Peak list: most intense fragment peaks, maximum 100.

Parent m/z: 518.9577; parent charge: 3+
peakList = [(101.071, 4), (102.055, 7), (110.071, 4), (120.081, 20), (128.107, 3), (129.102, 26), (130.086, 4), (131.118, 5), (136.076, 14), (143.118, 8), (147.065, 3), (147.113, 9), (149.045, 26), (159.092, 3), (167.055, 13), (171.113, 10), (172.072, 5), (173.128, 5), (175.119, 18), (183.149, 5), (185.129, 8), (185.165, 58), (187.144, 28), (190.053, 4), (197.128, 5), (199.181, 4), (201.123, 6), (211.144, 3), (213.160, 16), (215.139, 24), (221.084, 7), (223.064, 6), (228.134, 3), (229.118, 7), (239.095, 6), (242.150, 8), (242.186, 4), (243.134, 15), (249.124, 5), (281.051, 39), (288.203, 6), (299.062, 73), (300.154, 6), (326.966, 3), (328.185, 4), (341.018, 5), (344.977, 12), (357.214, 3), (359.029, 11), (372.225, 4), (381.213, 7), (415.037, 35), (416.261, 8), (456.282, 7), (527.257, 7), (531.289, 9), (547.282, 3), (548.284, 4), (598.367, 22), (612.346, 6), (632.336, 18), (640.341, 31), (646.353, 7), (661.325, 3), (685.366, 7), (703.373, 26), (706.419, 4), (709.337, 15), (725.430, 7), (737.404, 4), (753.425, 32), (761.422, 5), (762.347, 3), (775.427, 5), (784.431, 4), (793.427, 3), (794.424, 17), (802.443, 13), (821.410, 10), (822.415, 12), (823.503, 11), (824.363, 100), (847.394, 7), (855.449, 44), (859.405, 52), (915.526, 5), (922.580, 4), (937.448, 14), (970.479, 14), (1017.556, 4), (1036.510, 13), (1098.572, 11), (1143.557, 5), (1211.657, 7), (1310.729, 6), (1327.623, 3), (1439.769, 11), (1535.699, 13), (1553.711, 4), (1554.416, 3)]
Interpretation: RGDTPILVATDVAAR 90%
Modified residues: none
Calculated monoisotopic mass: 1553.8526 Da
Mass error: -0.8 ppm
Cleavages seen: 8 of 14
Peak labels:
753.425 b7
640.341 b6
703.373 y7
632.336 y6
175.119 y1
802.443 y8
531.289 y5
416.261 y4
725.430 a7
685.366 y7-H2O
527.257 b5
646.353 b13-H2O(2+)
612.346 a6
915.526 y9
784.431 y8-H2O

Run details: Derived from Nicotiana benthamiana. Sample conditions: material: leaf nuclear fractions and isolated Cajal bodies; extract: fluorescence-activated sorted nuclei and particles, crosslink reversed; method: label-free, Orbitrap Exploris 480, top20 HCD; pooled peak list. Peptides were generated by digestion with trypsin. Fragment m/z values are singly charged equivalents where a charge could be assigned, and as recorded otherwise.